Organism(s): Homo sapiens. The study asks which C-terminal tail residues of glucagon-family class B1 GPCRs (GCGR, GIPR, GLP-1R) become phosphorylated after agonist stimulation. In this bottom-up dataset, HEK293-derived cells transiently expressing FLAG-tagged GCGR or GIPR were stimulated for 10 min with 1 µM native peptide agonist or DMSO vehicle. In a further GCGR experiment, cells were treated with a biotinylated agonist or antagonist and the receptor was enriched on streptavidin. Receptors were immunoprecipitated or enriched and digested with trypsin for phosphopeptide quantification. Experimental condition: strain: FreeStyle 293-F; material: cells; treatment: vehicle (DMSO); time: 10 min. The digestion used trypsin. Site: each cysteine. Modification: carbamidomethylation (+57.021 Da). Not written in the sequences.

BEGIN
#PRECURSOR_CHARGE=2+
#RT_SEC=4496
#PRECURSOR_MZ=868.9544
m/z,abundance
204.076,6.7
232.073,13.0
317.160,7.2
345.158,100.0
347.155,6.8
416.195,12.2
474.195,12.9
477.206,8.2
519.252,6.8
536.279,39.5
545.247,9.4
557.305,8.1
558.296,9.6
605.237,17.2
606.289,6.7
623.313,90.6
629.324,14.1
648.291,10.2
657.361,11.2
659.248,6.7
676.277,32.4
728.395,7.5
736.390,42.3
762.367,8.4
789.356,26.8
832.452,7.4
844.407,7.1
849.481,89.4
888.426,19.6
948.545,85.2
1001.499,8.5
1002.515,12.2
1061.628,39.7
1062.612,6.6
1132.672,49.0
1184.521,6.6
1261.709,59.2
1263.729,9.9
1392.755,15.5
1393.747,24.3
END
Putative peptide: CALMEALVLISNQFK
Reliability: very high, 99%
Runners-up: none
PTMs: only the fixed ones
Chemical formula: C77H129N19O22S2
Theoretical neutral mass: 1735.9001 Da
Cleavages seen: 10 of 14
Protein match: Exportin-5 (XPO5, Q9HAV4)
Location: 646-660
Organism: Homo sapiens
Stretches of unproven order: C1-A2, N12-K15
Assigned peaks: a2 (204.076) | b2 (232.073) | a3 (317.160) | b3 (345.158) | int. SNQF (477.206) | y4-NH3 (519.252) | y4 (536.279) | b5 (605.237) | y5-NH3 (606.289) | y5 (623.313) | b6 (676.277) | y6 (736.390) | b7 (789.356) | y7-NH3 (832.452) | y7 (849.481) | b8 (888.426) | y8 (948.545) | b9 (1001.499) | y9 (1061.628) | y10 (1132.672) | y11 (1261.709) | y12 (1392.755) | y12 13C (1393.747)